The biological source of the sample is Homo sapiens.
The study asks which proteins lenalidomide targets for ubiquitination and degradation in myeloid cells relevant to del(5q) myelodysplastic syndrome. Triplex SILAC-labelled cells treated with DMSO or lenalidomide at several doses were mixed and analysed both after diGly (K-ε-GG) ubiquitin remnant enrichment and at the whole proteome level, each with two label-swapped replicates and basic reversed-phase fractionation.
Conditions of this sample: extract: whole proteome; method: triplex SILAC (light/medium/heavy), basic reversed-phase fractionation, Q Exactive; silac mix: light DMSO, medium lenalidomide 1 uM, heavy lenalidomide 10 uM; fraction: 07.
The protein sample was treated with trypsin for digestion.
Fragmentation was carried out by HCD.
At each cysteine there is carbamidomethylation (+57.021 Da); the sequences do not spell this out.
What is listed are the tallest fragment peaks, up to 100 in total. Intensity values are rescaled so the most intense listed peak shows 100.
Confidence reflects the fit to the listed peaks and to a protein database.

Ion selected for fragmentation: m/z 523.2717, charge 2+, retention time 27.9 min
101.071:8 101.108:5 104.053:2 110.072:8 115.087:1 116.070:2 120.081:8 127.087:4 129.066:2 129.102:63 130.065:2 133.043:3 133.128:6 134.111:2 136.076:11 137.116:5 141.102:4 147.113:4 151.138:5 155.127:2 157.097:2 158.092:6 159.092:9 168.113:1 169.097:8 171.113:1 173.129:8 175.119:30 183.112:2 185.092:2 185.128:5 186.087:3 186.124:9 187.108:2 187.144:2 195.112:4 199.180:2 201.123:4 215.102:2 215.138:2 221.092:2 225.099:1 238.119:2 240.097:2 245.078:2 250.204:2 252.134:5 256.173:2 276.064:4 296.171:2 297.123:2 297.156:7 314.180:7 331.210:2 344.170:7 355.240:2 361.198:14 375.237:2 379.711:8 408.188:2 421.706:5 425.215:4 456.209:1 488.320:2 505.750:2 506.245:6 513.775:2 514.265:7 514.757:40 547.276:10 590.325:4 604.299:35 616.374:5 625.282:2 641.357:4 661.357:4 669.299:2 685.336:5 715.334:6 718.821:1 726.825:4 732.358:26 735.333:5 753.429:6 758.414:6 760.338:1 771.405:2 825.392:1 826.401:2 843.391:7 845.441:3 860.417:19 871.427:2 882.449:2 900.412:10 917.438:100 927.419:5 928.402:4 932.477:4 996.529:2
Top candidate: KGQQGWWR [0.99]
Calculated mass: 1044.5253 Da
Error: +3.3 ppm
Matched intensity: 57%
Protein match: Proto-oncogene vav (VAV1, P15498)
Location: 815-822
Taxon: Homo sapiens
Stretches of unproven order: none
Peaks accounted for: 175.119 (y1) | 361.198 (y2) | 547.276 (y3) | 604.299 (y4) | 732.358 (y5) | 860.417 (y6) | 917.438 (y7) | 186.124 (b2) | 314.180 (b3) | 685.336 (b6) | 871.427 (b7) | 158.092 (y1-NH3) | 344.170 (y2-NH3) | 715.334 (y5-NH3) | 843.391 (y6-NH3) | 900.412 (y7-NH3) | 168.113 (b2-H2O) | 169.097 (b2-NH3) | 296.171 (b3-H2O) | 297.156 (b3-NH3) | 425.215 (b4-NH3) | 101.108 (a1) | 514.265 (precursor-H2O^2) | 514.757 (precursor-NH3^2) | 186.087 (int GQ) | 101.071 (immonium Q) | 159.092 (immonium W)